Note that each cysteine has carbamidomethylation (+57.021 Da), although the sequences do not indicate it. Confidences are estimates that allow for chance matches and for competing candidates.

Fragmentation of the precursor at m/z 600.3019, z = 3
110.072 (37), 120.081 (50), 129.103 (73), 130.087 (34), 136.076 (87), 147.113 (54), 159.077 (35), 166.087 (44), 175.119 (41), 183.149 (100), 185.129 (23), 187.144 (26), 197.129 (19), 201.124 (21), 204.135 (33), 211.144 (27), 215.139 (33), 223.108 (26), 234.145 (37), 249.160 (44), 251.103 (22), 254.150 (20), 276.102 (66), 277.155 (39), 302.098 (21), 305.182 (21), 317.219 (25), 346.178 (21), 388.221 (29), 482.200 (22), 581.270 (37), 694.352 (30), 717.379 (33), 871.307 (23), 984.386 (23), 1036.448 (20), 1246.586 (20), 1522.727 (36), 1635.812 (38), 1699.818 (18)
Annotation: 110.072 H immonium | 129.103 y1-18 | 130.087 y1-17 | 147.113 y1 | 204.135 y2 | 302.098 int DAD | 317.219 y3 | 482.200 b4 | 581.270 b5 | 694.352 b6 | 717.379 y7
Sequence: NTHEVIM(ox)QLDADVIGK, 90%
Modifications: oxidation on M7; Elemental formula: C76H127N21O27S; Mass error: -5.1 ppm; Intensity explained: 28%; Protein: SFRICE_018641 (LOC118278695, A0A2H1X2L2); Protein positions: 97-112; Species: Spodoptera frugiperda; Precursor neutral mass: 1797.884 Da

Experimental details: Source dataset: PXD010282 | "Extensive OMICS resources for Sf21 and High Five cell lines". The study's record names Spodoptera frugiperda and Trichoplusia ni. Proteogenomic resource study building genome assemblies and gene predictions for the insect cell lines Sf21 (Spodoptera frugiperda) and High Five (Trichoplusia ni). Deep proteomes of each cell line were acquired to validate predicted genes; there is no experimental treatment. The digestion used trypsin. Processing: isotope clusters collapsed and converted to charge 1; other peaks left as measured.